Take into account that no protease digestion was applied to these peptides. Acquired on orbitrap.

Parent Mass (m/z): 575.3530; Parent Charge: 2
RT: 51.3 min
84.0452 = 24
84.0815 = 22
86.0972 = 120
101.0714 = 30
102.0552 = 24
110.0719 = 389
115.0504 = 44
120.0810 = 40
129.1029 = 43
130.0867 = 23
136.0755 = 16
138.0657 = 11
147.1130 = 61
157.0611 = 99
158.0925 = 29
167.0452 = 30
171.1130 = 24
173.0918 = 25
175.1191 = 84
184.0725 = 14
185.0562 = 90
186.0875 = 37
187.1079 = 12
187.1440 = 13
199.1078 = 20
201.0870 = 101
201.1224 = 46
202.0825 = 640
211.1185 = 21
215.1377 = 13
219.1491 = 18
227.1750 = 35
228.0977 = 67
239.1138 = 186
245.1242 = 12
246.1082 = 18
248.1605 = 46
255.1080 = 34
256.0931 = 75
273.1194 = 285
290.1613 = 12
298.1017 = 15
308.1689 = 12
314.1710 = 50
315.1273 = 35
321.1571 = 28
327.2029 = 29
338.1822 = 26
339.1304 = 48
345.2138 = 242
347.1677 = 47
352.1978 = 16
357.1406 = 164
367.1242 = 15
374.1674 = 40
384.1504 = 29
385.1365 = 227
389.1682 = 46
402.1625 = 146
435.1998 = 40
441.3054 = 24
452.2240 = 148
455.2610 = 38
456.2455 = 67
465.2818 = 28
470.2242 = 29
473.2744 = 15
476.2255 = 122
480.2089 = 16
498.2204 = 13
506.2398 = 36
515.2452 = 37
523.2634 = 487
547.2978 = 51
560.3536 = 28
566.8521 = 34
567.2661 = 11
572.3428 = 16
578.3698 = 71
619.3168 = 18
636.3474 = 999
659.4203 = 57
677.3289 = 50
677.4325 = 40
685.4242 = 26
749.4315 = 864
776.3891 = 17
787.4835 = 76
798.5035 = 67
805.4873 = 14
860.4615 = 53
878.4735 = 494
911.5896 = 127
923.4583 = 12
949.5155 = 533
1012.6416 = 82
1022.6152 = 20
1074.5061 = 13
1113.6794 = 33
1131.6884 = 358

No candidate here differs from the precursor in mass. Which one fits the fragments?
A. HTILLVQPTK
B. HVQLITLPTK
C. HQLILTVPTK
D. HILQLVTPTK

A

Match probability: 0.99
Assignments:
immonium Q-NH3: 84.0452
immonium K-NH3: 84.0815
immonium L/I: 86.0972
immonium Q: 101.0714
immonium H: 110.0719
y(1)-H2O: 129.1029
y(1)-NH3: 130.0867
y(1): 147.1130
a(2): 211.1185
b(2): 239.1138
y(2): 248.1605
y(3)-H2O: 327.2029
y(3): 345.2138
b(3): 352.1978
internal TILL: 441.3054
y(4)-H2O: 455.2610
y(4)-NH3: 456.2455
b(4): 465.2818
y(4): 473.2744
b(5)-H2O: 560.3536
y(5): 572.3428
b(5): 578.3698
b(6)-H2O: 659.4203
b(6): 677.4325
y(6): 685.4242
b(7)-H2O: 787.4835
y(7): 798.5035
b(7): 805.4873
y(8): 911.5896
y(9): 1012.6416
Probably mixed in: SNAEILANYR [z=2] - y(1) 175.1191, b(2) 202.0825, b(3) 273.1194, y(2) 338.1822, b(4) 402.1625, y(3) 452.2240, b(5) 515.2452, y(4) 523.2634, y(5) 636.3474, y(6) 749.4315, y(7) 878.4735, y(8) 949.5155